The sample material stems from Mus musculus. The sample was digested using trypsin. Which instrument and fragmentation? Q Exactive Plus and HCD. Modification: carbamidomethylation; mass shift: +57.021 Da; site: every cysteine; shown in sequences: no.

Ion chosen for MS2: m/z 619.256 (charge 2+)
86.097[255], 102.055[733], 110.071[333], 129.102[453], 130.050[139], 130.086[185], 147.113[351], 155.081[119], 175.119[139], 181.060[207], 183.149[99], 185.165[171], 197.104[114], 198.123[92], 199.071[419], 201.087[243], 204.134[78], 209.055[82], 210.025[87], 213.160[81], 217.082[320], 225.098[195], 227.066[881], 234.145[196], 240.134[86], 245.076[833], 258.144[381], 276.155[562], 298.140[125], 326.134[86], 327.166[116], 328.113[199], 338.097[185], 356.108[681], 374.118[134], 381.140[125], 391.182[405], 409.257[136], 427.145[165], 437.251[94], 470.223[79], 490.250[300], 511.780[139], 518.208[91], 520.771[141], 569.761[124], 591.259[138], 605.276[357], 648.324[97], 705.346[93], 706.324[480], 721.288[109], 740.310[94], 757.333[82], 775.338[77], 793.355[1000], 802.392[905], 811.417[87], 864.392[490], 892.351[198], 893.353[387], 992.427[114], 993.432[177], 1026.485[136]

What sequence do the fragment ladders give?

The precursor has m/z 619.256 and charge 2+, which gives a neutral mass of 1236.497 Da.

y ions, from the C-terminus, starting at water plus a proton (19.018):
y1 147.113: +128.095 = K
y2 276.155: +129.042 = E
y3 391.182: +115.027 = D
y4 490.250: +99.068 = V
y5 605.276: +115.026 = D
y6 706.324: +101.048 = T
y7 793.355: +87.031 = S
y8 864.392: +71.037 = A
y9 993.432: +129.040 = E
Remaining mass between the last y ion and MH+: 244.07 = possibly D + E, or M(+15.99) + P

Series: b; read from: N-terminus; start: a proton (1.007):
b2 245.076: +244.069 = possibly D + E, or M(+15.99) + P
b3 374.118: +129.042 = E

That gives <gap 244.069>EASTDVDEK; these steps do not settle the rest.

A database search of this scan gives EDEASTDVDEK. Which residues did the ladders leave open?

244.069 = ED (calculated 244.070)
The peptide's calculated mass is 1236.499 Da.

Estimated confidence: firm, 99%
Ions assigned:
* 147.113 = y1
* 276.155 = y2
* 391.182 = y3
* 490.250 = y4
* 605.276 = y5
* 706.324 = y6
* 793.355 = y7
* 864.392 = y8
* 993.432 = y9
* 245.076 = b2
* 374.118 = b3
* 129.102 = y1-H2O
* 130.086 = y1-NH3
* 258.144 = y2-H2O
* 775.338 = y7-H2O
* 227.066 = b2-H2O
* 356.108 = b3-H2O
* 427.145 = b4-H2O
* 102.055 = a1
* 217.082 = a2
* 201.087 = internal EA